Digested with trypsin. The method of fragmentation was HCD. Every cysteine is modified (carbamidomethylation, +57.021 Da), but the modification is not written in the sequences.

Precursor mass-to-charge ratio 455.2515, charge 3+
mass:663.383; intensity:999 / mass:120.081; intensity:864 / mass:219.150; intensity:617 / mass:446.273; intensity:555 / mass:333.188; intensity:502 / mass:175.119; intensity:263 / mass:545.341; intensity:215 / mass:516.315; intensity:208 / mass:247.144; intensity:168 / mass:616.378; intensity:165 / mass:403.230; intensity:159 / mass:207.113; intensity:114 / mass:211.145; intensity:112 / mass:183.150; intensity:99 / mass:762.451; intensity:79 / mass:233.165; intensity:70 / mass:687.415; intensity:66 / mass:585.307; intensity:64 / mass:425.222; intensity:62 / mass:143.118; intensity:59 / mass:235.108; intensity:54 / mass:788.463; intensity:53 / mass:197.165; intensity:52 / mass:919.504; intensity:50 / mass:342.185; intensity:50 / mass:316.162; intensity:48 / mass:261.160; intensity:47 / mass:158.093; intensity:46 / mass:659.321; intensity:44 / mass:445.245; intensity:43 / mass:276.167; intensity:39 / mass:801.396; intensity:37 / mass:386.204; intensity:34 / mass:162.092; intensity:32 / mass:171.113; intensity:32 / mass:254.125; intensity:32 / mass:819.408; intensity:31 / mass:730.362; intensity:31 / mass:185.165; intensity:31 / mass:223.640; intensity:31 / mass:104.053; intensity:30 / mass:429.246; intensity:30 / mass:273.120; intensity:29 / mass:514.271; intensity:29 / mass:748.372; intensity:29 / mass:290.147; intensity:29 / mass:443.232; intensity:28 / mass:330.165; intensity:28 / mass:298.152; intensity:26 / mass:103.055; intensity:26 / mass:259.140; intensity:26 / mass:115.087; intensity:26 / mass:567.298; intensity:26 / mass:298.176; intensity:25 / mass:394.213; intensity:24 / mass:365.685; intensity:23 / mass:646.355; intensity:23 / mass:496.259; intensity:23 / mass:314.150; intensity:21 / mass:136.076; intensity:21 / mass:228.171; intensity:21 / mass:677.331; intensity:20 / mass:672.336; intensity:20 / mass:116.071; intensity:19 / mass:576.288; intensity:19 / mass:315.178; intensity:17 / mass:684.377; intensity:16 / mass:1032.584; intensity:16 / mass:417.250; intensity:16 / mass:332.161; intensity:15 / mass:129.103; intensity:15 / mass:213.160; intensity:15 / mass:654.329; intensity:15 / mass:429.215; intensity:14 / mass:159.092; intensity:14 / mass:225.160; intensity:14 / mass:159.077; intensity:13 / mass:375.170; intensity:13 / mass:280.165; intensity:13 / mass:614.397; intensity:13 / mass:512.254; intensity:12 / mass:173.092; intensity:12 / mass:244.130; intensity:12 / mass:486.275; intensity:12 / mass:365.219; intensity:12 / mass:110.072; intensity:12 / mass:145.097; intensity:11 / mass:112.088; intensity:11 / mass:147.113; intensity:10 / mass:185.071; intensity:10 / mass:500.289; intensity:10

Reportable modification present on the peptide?
Modifications to report: none.

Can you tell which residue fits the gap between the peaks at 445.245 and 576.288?
Here the gap is 131.043, a match for methionine (M) with its residue mass of 131.040.

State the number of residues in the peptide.
Peptide length = 13 residues.

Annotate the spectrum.
imm(F) 120.081, y4 446.273, y3 333.188, y1 175.119, y5 545.341, y6 616.378, a2 207.113, internal-PL 211.145, internal-PL-CO 183.150, y7 687.415, internal-PLMTAA 585.307, internal-AV-CO 143.118, b2 235.108, y8 788.463, y9 919.504, internal-PLM 342.185, y3-NH3 316.162, y1-NH3 158.093, b6-H2O 659.321, b4 445.245, y2 276.167, b8-H2O 801.396, internal-AV 171.113, b8 819.408, b7-H2O 730.362, internal-VL-CO 185.165, y4^2 223.640, imm(M) 104.053, y4-NH3 429.246, internal-PLMTA 514.271, b7 748.372, internal-PLMT 443.232, y2-NH3 259.140, internal-SPL 298.176, b3-H2O 314.150, b6 677.331, b5 576.288, y3-H2O 315.178, y10 1032.584, a4 417.250, b3 332.161, internal-VL 213.160, internal-SPLM 429.215, internal-GT 159.077, internal-MTAA 375.170, internal-SPL-H2O 280.165, internal-TA 173.092, internal-TAA 244.130, internal-TA-CO 145.097, imm(R-NH3) 112.088

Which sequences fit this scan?
FSPLMTAAVLGTR (prob. 99%)

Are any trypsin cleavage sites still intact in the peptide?
None.

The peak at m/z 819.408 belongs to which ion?
m/z: 819.408 | Ion: b8 | Description: the first 8 residues (FSPLMTAA), charge 1+

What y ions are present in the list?
y1, y2, y3, y4, y5, y6, y7, y8, y9 and y10.

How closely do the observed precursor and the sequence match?
Computed m/z 455.2516, giving -0.2 ppm error.